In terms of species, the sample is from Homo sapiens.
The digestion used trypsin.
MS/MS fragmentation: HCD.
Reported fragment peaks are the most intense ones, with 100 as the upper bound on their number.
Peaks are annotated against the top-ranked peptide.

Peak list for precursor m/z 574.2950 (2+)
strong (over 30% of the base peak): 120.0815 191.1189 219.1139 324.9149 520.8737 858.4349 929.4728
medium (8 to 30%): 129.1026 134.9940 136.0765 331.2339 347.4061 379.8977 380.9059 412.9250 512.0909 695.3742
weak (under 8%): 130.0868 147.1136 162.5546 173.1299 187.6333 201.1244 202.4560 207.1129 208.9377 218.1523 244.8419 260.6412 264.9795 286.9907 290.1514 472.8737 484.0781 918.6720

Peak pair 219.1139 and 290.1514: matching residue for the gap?
Peak-to-peak difference 71.0375; matches alanine (A), residue mass 71.0371.

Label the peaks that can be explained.
immonium F (120.0815), y1-H2O (129.1026), y1-NH3 (130.0868), immonium Y (136.0765), y1 (147.1136), a2 (191.1189), y2-NH3 (201.1244), y2 (218.1523), b2 (219.1139), b3 (290.1514), y3 (331.2339), y6 (695.3742), y7 (858.4349), y8 (929.4728)

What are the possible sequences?
- AFAYNSYLAK, probability 0.99

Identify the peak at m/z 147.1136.
Peak at m/z 147.1136, assigned y1: the last residue (K), charge 1+.

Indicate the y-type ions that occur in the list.
y1, y2, y3, y6, y7 and y8.